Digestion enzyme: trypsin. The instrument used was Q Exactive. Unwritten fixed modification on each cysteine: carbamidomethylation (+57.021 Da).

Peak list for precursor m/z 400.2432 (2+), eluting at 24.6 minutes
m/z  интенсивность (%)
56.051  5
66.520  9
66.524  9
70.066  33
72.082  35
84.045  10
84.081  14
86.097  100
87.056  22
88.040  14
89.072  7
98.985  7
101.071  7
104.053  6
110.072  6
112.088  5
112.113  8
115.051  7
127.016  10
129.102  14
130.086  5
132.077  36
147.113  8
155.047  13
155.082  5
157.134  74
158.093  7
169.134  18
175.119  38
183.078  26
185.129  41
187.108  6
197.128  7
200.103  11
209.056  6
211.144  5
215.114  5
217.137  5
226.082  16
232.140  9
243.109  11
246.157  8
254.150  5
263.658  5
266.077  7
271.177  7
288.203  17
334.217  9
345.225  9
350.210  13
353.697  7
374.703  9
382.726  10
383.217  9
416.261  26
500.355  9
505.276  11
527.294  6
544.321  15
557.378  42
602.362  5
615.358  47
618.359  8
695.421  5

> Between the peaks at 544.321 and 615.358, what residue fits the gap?
The gap comes to 71.037. The residue that fits is alanine (A), residue mass 71.037.

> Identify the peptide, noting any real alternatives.
1. ALAQALGR	strong, 90%
2. AIAQQLR	very weak, 5%

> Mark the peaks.
y1 +R (175.119), y2 +G (232.140), y3 +L (345.225), y4 +A (416.261), y5 +Q (544.321), y6 +A (615.358), b2 +AL (185.129), y1-NH3 (158.093), y2-NH3 (215.114), y5-NH3 (527.294), a2 (157.134), imm Q-NH3 (84.045), imm L/I (86.097), imm Q (101.071), imm R-NH3 (112.088)

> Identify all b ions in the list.
b2.

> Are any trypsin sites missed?
Count: 0.

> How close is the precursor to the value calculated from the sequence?
The calculated m/z comes out at 400.2429, for an error of +0.8 ppm.

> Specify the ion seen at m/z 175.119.
m/z 175.119 represents y1, namely the last residue (R), charge 1+.